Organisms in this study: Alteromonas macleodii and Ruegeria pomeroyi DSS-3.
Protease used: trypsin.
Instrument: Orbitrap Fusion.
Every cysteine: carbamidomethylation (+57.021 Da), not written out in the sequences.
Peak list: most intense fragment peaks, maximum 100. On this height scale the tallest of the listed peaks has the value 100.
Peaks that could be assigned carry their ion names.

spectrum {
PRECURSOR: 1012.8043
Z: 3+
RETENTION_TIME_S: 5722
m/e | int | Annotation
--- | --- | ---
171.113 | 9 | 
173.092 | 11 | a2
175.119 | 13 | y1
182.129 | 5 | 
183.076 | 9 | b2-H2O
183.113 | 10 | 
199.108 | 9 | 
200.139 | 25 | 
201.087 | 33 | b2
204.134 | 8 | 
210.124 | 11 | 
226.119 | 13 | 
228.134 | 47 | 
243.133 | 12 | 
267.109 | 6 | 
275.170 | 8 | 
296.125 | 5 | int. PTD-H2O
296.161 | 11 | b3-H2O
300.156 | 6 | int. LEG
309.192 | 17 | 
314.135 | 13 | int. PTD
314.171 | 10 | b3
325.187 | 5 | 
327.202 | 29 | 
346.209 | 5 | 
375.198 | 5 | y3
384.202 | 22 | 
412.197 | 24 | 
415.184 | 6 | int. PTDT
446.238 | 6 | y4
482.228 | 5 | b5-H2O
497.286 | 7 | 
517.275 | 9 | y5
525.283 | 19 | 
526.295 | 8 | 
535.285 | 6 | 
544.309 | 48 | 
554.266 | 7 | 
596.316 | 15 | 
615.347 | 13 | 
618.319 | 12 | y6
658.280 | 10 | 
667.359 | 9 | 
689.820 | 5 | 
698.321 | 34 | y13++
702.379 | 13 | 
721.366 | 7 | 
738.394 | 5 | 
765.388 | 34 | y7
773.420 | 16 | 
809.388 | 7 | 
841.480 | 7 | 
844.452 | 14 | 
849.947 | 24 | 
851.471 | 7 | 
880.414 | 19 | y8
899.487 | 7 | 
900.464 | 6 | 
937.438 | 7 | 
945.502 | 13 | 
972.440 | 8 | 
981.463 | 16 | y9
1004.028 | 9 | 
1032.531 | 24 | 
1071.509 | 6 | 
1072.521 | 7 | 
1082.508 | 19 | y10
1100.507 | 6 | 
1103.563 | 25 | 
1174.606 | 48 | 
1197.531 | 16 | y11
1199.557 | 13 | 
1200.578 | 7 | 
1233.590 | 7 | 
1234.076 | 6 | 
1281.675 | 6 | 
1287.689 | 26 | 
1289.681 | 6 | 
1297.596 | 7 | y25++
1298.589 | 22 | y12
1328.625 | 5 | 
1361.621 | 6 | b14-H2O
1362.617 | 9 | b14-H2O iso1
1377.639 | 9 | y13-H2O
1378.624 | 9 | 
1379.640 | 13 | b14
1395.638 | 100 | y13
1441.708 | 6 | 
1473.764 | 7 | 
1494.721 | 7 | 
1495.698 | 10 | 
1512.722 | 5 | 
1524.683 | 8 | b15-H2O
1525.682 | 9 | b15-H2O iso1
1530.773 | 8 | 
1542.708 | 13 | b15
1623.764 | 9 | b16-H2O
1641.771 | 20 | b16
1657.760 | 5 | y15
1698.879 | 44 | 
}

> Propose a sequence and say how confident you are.
#1 EALEGAGSGIVHEEYVPTDTTDFTAAAER	near certain
Apparently also in the isolation window: QVVPAGWIAASTAASAPTAAGK [z=2] - y2 204.134, b2 228.134, y3 275.170, b3 327.202, y4 346.209, y6 544.309, y7 615.347, y8 702.379, b7 738.394, y10 844.452, b8 851.471, y11 945.502, y12 1032.531, y13 1103.563, y14 1174.606, y15 1287.689, y16 1473.764, y19 1698.879